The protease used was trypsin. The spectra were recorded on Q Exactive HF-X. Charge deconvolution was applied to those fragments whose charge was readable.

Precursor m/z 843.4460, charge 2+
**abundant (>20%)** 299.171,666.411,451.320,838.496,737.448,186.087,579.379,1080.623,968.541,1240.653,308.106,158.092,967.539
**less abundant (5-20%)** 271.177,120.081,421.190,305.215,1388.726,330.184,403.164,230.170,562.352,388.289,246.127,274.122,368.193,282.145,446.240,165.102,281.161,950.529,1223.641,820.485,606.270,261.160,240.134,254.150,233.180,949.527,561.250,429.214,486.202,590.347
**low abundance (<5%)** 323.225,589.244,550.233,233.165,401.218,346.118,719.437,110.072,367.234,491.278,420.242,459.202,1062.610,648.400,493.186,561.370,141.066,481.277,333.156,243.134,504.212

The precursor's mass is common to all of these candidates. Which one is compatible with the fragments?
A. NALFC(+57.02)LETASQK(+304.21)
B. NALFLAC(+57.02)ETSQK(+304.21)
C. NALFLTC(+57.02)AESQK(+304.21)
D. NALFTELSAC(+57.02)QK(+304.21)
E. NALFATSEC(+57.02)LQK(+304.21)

A: NALFC(+57.02)LETASQK(+304.21). Looking at matched b and y ions, we get 12 for A, 7 for B, 7 for C, 6 for D and 6 for E.

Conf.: 99%
Fragment assignments:
* 299.171 = b3
* 666.411 = y3
* 451.320 = y1
* 838.496 = y5
* 737.448 = y4
* 186.087 = b2
* 579.379 = y2
* 1080.623 = y7
* 968.541 = y6 iso1
* 1240.653 = y8
* 308.106 = internal FC(+57.02)
* 158.092 = a2
* 967.539 = y6
* 271.177 = a3
* 120.081 = Imm-F
* 421.190 = internal LFC(+57.02)
* 305.215 = whole tag
* 403.164 = internal C(+57.02)LE
* 562.352 = y2-NH3
* 246.127 = internal C(+57.02)L-CO
* 274.122 = internal C(+57.02)L
* 282.145 = b3-NH3
* 446.240 = b4
* 281.161 = b3-H2O
* 820.485 = y5-H2O
* 606.270 = b5
* 261.160 = internal LF
* 949.527 = y6-H2O
* 429.214 = b4-NH3
* 589.244 = b5-NH3
* 550.233 = internal FC(+57.02)LE
* 233.165 = internal LF-CO
* 719.437 = y4-H2O
* 1062.610 = y7-H2O
* 648.400 = y3-H2O
* 561.370 = y2-H2O
* 243.134 = internal LE
* 504.212 = internal C(+57.02)LET